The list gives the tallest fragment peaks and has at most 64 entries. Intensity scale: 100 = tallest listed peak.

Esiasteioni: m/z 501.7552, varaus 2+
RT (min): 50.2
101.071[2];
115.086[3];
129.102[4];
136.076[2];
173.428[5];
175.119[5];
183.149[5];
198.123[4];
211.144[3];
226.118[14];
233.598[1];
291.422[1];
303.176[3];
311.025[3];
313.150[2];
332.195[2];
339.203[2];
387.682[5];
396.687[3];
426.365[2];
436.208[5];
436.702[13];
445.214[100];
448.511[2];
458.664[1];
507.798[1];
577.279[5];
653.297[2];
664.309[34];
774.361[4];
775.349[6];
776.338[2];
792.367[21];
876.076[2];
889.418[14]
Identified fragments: 175.119 y1; 303.176 y2; 577.279 y4; 664.309 y5; 792.367 y6; 396.687 y6 2+; 889.418 y7; 445.214 y7 2+; 211.144 b2; 339.203 b3; 774.361 y6-H2O; 387.682 y6-H2O 2+; 436.208 y7-H2O 2+; 436.702 y7-NH3 2+; 183.149 a2; 198.123 internal PQ-CO; 226.118 internal PQ; 313.150 internal PQS; 101.071 imm. Q
Candidate: IPQSC[+58.0055]IQR (very strong)
PTMs: carboxymethylation on C5; Precursor mass error: -0.6 ppm; Explained intensity: 86%; Bond coverage: 6 of 7; Source protein: Neutral amino acid transporter B(0) (Slc1a5, P51912); Location: 218-225; Protein's organism: Mus musculus; Measured neutral mass: 1001.496 Da

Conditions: Sampled organism(s): Mus musculus. Digested with trypsin. Spectra from Orbitrap Fusion.